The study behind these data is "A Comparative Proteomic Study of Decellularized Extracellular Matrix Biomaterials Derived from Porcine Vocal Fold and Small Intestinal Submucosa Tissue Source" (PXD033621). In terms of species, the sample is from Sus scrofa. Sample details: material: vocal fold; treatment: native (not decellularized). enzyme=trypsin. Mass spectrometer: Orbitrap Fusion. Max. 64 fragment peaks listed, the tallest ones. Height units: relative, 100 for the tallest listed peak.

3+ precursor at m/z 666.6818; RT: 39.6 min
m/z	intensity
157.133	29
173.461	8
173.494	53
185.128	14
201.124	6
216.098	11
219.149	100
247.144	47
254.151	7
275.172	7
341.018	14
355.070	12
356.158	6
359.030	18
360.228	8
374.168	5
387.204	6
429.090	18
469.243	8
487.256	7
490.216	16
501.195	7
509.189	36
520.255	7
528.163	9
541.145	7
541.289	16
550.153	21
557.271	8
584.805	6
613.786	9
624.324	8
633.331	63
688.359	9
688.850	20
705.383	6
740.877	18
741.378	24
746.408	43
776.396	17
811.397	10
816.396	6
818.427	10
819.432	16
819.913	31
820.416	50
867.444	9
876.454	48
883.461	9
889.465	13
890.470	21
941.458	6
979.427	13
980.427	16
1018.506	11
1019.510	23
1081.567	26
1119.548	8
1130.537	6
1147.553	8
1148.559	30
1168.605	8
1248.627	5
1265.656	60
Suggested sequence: FVLSASQPSPTHPSSSIQK
Assignment confidence: 99%
Formula: C88H140N24O29
Monoisotopic mass: 1997.0218 Da
Precursor error: +0.9 ppm
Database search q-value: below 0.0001
Neutral mass: 1997.024 Da
Residues the ladder does not order: F1-V2, S6-Q7, P10-T11, P13-I17, Q18-K19
Matched peaks: y2 (275.172); y7 (746.408); y8 (883.461); y10 (1081.567); y10++ (541.289); y11 (1168.605); y11++ (584.805); y12 (1265.656); y12++ (633.331); y14++ (740.877); y15++ (776.396); y16++ (819.913); y17++ (876.454); b2 (247.144); b3 (360.228); y12-NH3 (1248.627); y12-H2O++ (624.324); y13-H2O++ (688.359); y13-NH3++ (688.850); y16-NH3++ (811.397); y17-H2O++ (867.444); a2 (219.149); internal-LS (201.124); internal-SQ (216.098); internal-SASQ (374.168); internal-PSPTH (520.255); y14++ iso1 (741.378); y16++ iso1 (820.416)
Probable second peptide in the scan: ALEEANTDLEVK (2+), giving b2 (185.128); y7 (818.427); y8 (889.465); y9 (1018.506); y10 (1147.553)